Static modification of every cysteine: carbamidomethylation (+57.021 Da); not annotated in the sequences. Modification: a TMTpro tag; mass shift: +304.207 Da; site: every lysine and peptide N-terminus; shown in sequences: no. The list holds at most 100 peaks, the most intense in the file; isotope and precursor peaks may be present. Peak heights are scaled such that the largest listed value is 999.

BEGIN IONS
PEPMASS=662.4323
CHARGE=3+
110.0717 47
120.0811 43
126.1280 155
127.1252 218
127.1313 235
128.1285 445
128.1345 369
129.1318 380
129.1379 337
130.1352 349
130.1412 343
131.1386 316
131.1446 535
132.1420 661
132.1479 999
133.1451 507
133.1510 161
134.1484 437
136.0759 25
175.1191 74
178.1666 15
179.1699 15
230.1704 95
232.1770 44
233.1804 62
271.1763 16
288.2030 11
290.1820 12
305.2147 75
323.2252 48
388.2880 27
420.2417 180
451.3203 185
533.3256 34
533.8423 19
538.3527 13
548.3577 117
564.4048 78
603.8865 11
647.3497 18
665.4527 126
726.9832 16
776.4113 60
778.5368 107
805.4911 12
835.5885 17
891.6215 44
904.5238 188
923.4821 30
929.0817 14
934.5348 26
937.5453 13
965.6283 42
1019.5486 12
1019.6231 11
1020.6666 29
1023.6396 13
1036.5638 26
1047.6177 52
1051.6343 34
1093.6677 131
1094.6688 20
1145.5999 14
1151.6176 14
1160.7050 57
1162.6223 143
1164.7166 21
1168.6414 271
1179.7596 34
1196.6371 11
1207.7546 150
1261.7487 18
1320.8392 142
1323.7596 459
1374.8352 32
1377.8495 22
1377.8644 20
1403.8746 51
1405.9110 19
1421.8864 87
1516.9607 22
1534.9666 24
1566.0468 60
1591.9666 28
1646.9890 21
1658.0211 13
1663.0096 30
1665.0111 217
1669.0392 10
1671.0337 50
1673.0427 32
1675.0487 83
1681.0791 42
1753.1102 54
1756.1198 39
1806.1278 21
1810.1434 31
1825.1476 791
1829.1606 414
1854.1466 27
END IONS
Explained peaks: 132.1479 (reporter ion), 132.1420 (reporter ion), 131.1446 (reporter ion), 133.1451 (reporter ion), 128.1285 (reporter ion), 134.1484 (reporter ion), 129.1318 (reporter ion), 128.1345 (reporter ion), 130.1352 (reporter ion), 130.1412 (reporter ion), 129.1379 (reporter ion), 131.1386 (reporter ion), 127.1313 (reporter ion), 127.1252 (reporter ion), 451.3203 (y1), 420.2417 (b1), 133.1510 (reporter ion), 126.1280 (reporter ion), 1207.7546 (b5), 1320.8392 (b6), 665.4527 (y3), 778.5368 (y4), 1421.8864 (b7), 564.4048 (y2), 305.2147 (whole tag), 1566.0468 (y8), 1403.8746 (b7-H2O), 891.6215 (y5), 965.6283 (b3), 533.3256 (b2), 1179.7596 (a5), 1020.6666 (y6), 1534.9666 (b8), 1516.9607 (b8-H2O), 726.9832 (y7 2+)
Proposed peptide: DLKEILTLK
Confidence in the match: secure
Modified residues: only the fixed ones
Theoretical neutral mass: 1984.2754 Da
Intensity explained: 64%
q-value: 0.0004
Species: Python bivittatus
Measured neutral mass: 1984.275 Da
Residues the ladder does not order: none

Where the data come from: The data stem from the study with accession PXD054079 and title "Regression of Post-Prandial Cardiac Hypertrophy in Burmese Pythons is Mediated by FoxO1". The sample under study is from Python bivittatus. Recorded for this sample: material: heart ventricle tissue; mixed: pooled feeding timepoints (TMT multiplex). The peptides result from digestion with trypsin. Run on Q Exactive HF-X. The software merged each recognised isotope cluster into one peak at charge 1.